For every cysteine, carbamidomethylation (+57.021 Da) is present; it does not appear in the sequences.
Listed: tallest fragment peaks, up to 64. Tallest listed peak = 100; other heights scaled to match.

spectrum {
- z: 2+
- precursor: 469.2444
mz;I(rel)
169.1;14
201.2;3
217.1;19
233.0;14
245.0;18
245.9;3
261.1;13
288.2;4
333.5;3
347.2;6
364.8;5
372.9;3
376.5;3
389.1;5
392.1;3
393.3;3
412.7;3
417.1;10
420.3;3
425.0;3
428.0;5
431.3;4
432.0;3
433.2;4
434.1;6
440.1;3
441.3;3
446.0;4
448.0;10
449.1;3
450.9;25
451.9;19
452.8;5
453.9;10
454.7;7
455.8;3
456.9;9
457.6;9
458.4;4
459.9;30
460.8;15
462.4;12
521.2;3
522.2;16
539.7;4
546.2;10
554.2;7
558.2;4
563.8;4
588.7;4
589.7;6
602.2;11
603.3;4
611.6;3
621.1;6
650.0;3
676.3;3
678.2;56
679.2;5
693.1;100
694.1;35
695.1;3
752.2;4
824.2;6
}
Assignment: FIMEELR [very likely]
Calculated monoisotopic mass: 936.4739 Da
Precursor mass error: +0.4 ppm
Explained intensity: 9%
Cleavages seen: 4 of 6
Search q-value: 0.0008
From protein: Uncharacterized protein (KP509_10G064800, A0A8T2TVZ0)
Taxon: Ceratopteris richardii
Observed mass: 936.474 Da
Order not fixed by the main ion series: F1-I2, L6-R7
Fragment ions: y2 288.2; y3 417.1; y4 546.2; b2 261.1; b3 392.1; b4 521.2; a2 233.0

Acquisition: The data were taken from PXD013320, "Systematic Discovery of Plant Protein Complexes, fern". This sample is of Ceratopteris richardii origin. Recorded for this sample: run type: fraction series; material: frond extract; extract: native extract, size exclusion chromatography. Protein cleavage by trypsin. Instrument used: Orbitrap Fusion. Low-resolution MS/MS; allow 0.5 m/z on fragment masses.